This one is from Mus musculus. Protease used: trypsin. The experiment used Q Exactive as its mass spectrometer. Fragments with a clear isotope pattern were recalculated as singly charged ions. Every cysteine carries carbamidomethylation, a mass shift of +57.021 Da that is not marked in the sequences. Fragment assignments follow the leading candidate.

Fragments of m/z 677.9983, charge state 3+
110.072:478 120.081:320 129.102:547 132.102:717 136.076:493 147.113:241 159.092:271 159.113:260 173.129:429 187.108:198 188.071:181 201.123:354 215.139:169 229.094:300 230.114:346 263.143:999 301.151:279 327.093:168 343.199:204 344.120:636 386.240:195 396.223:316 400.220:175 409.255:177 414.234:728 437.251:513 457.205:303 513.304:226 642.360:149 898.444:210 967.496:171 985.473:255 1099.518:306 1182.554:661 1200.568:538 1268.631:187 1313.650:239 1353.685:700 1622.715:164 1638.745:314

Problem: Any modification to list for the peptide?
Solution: No, there is none to report.

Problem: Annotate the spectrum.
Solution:
y1 132.102
y2 263.143
b2 201.123
b4 437.251
b8 898.444
b9 985.473
b10 1099.518
b11 1200.568
b12 1313.650
b11-18 1182.554
b15-18 1638.745
a2 173.129
a4 409.255
int(TL) 215.139
int(NN) 229.094
int(NND) 344.120
int(LNND) 457.205
immonium H 110.072
immonium Y 136.076

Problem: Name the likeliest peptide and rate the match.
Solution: SIVHPSYNSNTLNNDIML, 0.99

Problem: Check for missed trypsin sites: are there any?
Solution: The peptide contains none.

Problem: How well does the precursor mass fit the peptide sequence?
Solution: Expected m/z 677.9983; deviation 0.0 ppm.